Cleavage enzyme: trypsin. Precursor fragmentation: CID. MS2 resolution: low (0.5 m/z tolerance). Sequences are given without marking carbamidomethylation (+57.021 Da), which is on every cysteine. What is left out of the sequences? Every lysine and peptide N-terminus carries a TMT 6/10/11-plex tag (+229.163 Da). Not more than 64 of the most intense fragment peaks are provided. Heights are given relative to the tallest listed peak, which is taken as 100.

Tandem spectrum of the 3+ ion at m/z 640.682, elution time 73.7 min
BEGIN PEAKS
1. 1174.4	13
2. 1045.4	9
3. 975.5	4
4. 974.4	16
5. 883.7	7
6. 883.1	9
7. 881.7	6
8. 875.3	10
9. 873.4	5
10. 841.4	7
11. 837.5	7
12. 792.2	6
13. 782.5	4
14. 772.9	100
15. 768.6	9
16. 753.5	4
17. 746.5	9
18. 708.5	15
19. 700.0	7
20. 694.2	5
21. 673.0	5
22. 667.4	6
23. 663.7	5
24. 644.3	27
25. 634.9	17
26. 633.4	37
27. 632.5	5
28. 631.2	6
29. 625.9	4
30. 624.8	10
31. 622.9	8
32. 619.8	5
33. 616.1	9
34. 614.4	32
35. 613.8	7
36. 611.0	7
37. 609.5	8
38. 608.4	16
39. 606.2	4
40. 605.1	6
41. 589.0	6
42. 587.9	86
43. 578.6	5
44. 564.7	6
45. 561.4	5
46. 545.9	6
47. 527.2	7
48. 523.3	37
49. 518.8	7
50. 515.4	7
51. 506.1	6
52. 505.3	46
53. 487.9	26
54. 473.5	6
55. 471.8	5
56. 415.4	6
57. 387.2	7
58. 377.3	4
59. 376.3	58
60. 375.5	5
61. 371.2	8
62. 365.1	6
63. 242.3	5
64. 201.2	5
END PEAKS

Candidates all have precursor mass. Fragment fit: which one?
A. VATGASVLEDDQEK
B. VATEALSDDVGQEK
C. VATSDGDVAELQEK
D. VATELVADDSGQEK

Best fit: C
Matched b and y fragment ions: 3 for A, 3 for B, 12 for C and 4 for D.

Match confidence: secure
Peak identities:
| m/z | ion |
|---|---|
| 376.3 | y(1) |
| 505.3 | y(2) |
| 633.4 | y(3) |
| 746.5 | y(4) |
| 974.4 | b(8) |
| 487.9 | b(8)++ |
| 1174.4 | b(10) |
| 587.9 | b(10)++ |
| 644.3 | b(11)++ |
| 708.5 | b(12)++ |
| 772.9 | b(13)++ |
| 523.3 | y(7)++ or b(9)++ |
| 875.3 | y(5) or b(7) |
| 1045.4 | b(9) or y(7) |
| 634.9 | p-H2O+++ |
| 377.3 | y(1) isotope |
| 506.1 | y(2) isotope |
| 975.5 | b(8) isotope |